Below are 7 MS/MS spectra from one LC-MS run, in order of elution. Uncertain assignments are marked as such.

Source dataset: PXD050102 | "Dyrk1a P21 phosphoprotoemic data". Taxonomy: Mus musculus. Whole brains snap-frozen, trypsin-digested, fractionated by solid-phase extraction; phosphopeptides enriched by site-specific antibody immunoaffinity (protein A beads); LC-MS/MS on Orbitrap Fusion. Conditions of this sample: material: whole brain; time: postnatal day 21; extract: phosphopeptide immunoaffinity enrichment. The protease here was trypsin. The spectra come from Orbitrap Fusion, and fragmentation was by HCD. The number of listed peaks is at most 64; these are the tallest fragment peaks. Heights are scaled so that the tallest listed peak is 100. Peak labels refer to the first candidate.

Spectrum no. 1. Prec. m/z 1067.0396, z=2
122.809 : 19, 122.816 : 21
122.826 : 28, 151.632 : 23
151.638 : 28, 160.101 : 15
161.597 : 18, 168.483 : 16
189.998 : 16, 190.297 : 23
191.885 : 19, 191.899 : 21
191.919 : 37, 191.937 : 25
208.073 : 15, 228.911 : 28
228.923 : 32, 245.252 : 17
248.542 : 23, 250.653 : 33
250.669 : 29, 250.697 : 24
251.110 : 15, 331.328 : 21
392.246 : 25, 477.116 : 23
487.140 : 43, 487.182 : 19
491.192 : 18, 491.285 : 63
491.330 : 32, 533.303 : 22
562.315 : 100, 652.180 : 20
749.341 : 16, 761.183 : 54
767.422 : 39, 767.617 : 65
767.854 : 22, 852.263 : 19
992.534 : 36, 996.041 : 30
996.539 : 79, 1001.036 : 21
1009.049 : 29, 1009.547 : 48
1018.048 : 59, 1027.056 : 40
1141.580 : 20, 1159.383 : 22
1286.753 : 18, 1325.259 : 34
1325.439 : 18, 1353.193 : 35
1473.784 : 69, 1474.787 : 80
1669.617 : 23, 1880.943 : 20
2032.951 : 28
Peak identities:
| m/z | ion |
|---|---|
| 562.32 | b3-H3PO4 |
| 1474.79 | y14 isotope |
| 1473.78 | y14 |
| 1018.05 | precursor-H3PO4++ |
| 767.42 | y7 |
| 992.53 | y9 |
| 392.25 | b1 |
| 533.30 | y5 |
Plausible peptides: {"(+304.21)-STS(+79.97)PPSSLPQPHGSTLR": "85%"}
Chemical formula: C82[13C]7H147N24[15N]2O32P
Explained intensity: 23%
Bond coverage: 5 of 16
Protein match: Whirlin (Whrn, Q80VW5)

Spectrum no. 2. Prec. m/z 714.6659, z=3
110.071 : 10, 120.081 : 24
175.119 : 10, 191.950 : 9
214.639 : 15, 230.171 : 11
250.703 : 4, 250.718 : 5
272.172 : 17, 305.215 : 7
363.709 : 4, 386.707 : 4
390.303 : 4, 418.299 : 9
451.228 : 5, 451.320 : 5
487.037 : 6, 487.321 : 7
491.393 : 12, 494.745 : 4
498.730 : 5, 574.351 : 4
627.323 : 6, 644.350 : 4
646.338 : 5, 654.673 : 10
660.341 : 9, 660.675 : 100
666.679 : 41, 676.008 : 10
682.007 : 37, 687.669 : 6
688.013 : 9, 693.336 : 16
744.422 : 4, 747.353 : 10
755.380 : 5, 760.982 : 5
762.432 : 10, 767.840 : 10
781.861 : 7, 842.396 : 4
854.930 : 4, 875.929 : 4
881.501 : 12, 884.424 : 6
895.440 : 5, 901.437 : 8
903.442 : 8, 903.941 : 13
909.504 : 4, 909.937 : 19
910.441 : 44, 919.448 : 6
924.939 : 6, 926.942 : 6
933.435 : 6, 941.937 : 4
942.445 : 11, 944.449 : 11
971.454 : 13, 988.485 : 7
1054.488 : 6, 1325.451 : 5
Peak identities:
| m/z | ion |
|---|---|
| 682.01 | precursor-H3PO4+++ |
| 120.08 | immonium F |
| 272.17 | y2 |
| 693.34 | precursor-CH4SO+++ |
| 214.64 | y3++ |
| 971.45 | y8-NH3 |
| 175.12 | y1 |
| 762.43 | b5-H3PO4 |
| 418.30 | b1 |
| 988.49 | y8 |
| 305.22 | intact tag |
| 487.32 | b2-H2O |
| 884.42 | y7-NH3 |
| 627.32 | y5-NH3 |
| 755.38 | y6-NH3 |
| 451.23 | y7++ |
| 386.71 | y6++ |
| 494.75 | y8++ |
| 574.35 | b3-H2O |
| 909.50 | b6-H3PO4 |
| 842.40 | b5-H2O |
| 644.35 | y5 |
| 390.30 | a1 |
Plausible peptides: {"(+304.21)-LSSTS(+79.97)FM(+15.99)SEQSERPR": "55%", "(+304.21)-LS(+79.97)STSFM(+15.99)SEQSERPR": "30%", "(+304.21)-LSS(+79.97)TSFM(+15.99)SEQSERPR": "10%"}
Protein match: Regulating synaptic membrane exocytosis protein 1 (Rims1, Q99NE5)

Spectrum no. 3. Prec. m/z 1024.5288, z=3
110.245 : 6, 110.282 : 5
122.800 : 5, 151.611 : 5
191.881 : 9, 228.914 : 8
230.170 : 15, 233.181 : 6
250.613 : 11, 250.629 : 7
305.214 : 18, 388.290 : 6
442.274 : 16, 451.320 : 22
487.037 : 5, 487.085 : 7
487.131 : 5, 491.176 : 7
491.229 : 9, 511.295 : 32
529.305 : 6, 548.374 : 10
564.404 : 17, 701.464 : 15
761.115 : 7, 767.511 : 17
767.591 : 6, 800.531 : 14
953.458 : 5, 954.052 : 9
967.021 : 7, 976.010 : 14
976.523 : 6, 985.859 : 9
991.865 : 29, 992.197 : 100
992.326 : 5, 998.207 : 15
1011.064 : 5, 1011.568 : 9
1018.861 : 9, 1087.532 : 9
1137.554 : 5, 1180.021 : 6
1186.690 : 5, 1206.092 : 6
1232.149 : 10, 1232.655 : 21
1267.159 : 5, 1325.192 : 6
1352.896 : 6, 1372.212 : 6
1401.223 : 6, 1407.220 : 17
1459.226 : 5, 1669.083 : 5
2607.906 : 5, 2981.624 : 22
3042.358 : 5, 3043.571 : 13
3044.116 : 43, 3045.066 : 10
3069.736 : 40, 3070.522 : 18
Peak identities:
| m/z | ion |
|---|---|
| 511.30 | b2-H3PO4 |
| 991.87 | precursor-H3PO4+++ |
| 451.32 | y1 |
| 1232.66 | y17++ isotope |
| 305.21 | intact tag |
| 564.40 | y2 |
| 442.27 | b1 |
| 701.46 | y3 |
| 800.53 | y4 |
| 1232.15 | y17++ |
| 1087.53 | b15-H3PO4++ |
| 1011.57 | y13++ isotope |
| 1011.06 | y13++ |
| 953.46 | b6-H3PO4 |
Plausible peptides: {"(+304.21)-HS(+79.97)PTEDDESAK(+304.21)AEADVHLK(+304.21)": "65%", "(+304.21)-HSPT(+79.97)EDDESAK(+304.21)AEADVHLK(+304.21)": "25%"}
Protein match: Microtubule-associated protein 1B (Map1b, P14873)

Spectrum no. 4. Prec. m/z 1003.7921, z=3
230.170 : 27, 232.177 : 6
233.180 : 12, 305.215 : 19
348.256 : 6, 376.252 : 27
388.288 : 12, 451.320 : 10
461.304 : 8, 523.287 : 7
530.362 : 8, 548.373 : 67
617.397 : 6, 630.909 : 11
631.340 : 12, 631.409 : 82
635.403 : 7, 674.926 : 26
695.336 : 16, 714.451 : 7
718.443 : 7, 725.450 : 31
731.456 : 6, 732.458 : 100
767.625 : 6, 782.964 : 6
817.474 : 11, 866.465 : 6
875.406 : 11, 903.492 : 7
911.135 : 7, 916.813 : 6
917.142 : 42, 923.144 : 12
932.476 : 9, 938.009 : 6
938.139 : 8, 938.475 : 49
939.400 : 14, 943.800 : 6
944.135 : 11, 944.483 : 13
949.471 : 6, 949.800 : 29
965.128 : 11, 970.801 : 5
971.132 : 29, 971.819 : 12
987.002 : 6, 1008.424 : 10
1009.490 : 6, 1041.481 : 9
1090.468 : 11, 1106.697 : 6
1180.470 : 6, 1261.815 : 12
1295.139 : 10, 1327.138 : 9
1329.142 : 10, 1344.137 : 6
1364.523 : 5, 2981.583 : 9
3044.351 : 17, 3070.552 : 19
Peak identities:
| m/z | ion |
|---|---|
| 732.46 | y4 |
| 631.41 | y6++ |
| 548.37 | y2 |
| 725.45 | y8++ |
| 971.13 | precursor-H3PO4+++ |
| 376.25 | b1 |
| 674.93 | y7++ |
| 305.22 | intact tag |
| 695.34 | b4 |
| 939.40 | b6 |
| 1261.82 | y6 |
| 631.34 | b4-CH4SO |
| 817.47 | y10-H3PO4++ |
| 875.41 | b6-CH4SO |
| 1090.47 | b15-H3PO4++ |
| 1008.42 | b7-H3PO4 |
| 451.32 | y1 |
| 530.36 | y2-H2O |
| 903.49 | y12-H3PO4++ |
| 718.44 | int. TSPK(+304.21) |
| 523.29 | b2 |
| 714.45 | y4-H2O |
| 635.40 | y3 |
| 866.47 | y10++ |
| 617.40 | y3-H2O |
| 1180.47 | b9-H3PO4 |
| 987.00 | y13-H3PO4++ |
| 348.26 | a1 |
| 782.96 | y9++ |
Plausible peptides: {"(+304.21)-AM(+15.99)GDEDS(+79.97)GDS(+79.97)DTSPK(+304.21)PSPK(+304.21)": "98%"}
Chemical formula: C100[13C]21H198N24[15N]6O51P2S
Explained intensity: 57%
Bond coverage: 13 of 18
Protein match: Disks large-associated protein 1 (Dlgap1, Q9D415)

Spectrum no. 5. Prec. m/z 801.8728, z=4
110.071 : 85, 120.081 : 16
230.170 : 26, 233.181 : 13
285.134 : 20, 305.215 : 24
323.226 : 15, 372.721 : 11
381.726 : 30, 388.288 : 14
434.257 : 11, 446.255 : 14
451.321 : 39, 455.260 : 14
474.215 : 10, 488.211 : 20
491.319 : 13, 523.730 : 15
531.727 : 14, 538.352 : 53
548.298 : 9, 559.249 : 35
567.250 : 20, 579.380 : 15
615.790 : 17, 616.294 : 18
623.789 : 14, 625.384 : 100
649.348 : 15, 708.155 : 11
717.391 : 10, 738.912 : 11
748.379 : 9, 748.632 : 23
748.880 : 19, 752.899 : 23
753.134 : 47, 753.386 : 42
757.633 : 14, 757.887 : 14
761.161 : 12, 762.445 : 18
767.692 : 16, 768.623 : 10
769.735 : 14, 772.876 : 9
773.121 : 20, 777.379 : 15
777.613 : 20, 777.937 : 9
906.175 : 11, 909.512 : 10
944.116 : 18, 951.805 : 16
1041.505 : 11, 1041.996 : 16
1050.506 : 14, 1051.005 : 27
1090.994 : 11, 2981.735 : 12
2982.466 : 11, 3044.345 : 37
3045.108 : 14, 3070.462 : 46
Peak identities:
| m/z | ion |
|---|---|
| 625.38 | y3 |
| 110.07 | immonium H |
| 538.35 | y2 |
| 753.39 | b8-H3PO4++ |
| 451.32 | y1 |
| 381.73 | y4++ |
| 305.22 | intact tag |
| 762.45 | y4 |
| 120.08 | immonium F |
| 777.38 | precursor-H3PO4++++ |
| 649.35 | b3 |
| 455.26 | y5++ |
| 446.26 | y5-H2O++ |
| 434.26 | b1 |
| 372.72 | y4-H2O++ |
| 909.51 | y5 |
| 548.30 | b2 |
Plausible peptides: {"(+304.21)-ENTS(+79.97)STK(+304.21)S(+79.97)EDDFADFHSSK(+304.21)": "40%", "(+304.21)-ENTSS(+79.97)TK(+304.21)S(+79.97)EDDFADFHSSK(+304.21)": "25%", "(+304.21)-ENTS(+79.97)S(+79.97)TK(+304.21)SEDDFADFHSSK(+304.21)": "15%", "(+304.21)-ENTS(+79.97)ST(+79.97)K(+304.21)SEDDFADFHSSK(+304.21)": "5%"}
Protein match: Synergin gamma (Synrg, Q5SV85)

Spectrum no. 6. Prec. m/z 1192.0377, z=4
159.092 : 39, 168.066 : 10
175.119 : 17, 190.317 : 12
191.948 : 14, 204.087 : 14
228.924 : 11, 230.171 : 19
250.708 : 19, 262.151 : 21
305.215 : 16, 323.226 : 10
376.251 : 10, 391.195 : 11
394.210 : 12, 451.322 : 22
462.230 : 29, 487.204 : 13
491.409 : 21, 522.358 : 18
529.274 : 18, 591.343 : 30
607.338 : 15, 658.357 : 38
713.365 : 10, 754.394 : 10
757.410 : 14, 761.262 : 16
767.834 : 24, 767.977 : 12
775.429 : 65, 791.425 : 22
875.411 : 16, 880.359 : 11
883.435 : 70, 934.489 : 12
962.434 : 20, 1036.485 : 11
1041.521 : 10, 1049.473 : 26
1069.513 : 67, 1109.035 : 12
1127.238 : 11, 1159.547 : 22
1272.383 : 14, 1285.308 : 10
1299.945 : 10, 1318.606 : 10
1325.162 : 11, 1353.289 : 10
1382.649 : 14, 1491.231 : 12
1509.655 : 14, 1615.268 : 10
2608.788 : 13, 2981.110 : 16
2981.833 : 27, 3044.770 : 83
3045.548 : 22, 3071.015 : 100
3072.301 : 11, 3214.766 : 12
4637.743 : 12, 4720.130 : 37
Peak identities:
| m/z | ion |
|---|---|
| 883.44 | b6 |
| 1069.51 | b7 |
| 159.09 | immonium W |
| 658.36 | y6 |
| 462.23 | y4 |
| 1049.47 | y10 |
| 262.15 | y2 |
| 962.43 | y9 |
| 175.12 | y1 |
| 875.41 | y8 |
| 305.22 | intact tag |
| 1382.65 | b10 |
| 1509.66 | y15 |
| 391.20 | y3 |
| 754.39 | b5 |
| 1041.52 | a7 |
Plausible peptides: {"(+304.21)-TSSSSEWPSEPSK(+304.21)GNS(+79.97)LDSDEC(+57.02)SLSSGTQSSGC(+57.02)PVAESR": "20%", "(+304.21)-TSSSSEWPSEPSK(+304.21)GNSLDS(+79.97)DEC(+57.02)SLSSGTQSSGC(+57.02)PVAESR": "20%", "(+304.21)-TSSSSEWPSEPSK(+304.21)GNSLDSDEC(+57.02)S(+79.97)LSSGTQSSGC(+57.02)PVAESR": "20%", "(+304.21)-TSSSSEWPSEPS(+79.97)K(+304.21)GNSLDSDEC(+57.02)SLSSGTQSSGC(+57.02)PVAESR": "20%"}
Protein match: Rho guanine nucleotide exchange factor TIAM2 (Tiam2, Q6ZPF3)

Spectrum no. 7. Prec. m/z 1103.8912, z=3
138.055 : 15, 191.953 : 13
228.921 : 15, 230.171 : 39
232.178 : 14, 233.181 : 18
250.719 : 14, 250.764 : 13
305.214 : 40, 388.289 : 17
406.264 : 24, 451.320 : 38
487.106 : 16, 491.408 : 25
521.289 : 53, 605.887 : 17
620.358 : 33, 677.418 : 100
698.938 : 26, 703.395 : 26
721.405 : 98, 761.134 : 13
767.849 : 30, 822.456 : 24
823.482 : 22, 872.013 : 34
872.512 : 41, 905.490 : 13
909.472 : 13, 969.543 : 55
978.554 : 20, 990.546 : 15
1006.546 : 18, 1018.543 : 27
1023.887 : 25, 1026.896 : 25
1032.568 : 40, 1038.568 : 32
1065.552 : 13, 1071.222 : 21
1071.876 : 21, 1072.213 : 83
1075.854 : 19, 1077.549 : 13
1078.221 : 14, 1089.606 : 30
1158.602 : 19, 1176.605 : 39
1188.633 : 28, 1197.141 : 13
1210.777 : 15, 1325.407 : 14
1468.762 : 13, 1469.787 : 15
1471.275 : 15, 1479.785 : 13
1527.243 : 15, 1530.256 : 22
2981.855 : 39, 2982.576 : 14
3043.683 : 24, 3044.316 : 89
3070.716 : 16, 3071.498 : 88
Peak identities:
| m/z | ion |
|---|---|
| 677.42 | y3 |
| 721.41 | b4 |
| 969.54 | y12-H3PO4++ |
| 521.29 | b2 |
| 305.21 | intact tag |
| 1176.61 | b9-H3PO4 |
| 451.32 | y1 |
| 620.36 | b3 |
| 1018.54 | y12++ |
| 698.94 | y7++ |
| 703.40 | b4-H2O |
| 406.26 | b1 |
| 1071.22 | precursor-H3PO4+++ |
| 1006.55 | b7 |
| 605.89 | y5++ |
| 1210.78 | y5 |
| 905.49 | b6 |
Plausible peptides: {"(+304.21)-TDVTPSTTS(+79.97)PPS(+79.97)YDSVTK(+304.21)PEK(+304.21)": "80%", "(+304.21)-TDVTPSTTS(+79.97)PPSYDS(+79.97)VTK(+304.21)PEK(+304.21)": "5%", "(+304.21)-TDVTPSTT(+79.97)SPPS(+79.97)YDSVTK(+304.21)PEK(+304.21)": "5%"}
Protein match: Sodium channel protein type 2 subunit alpha (Scn2a, B1AWN6)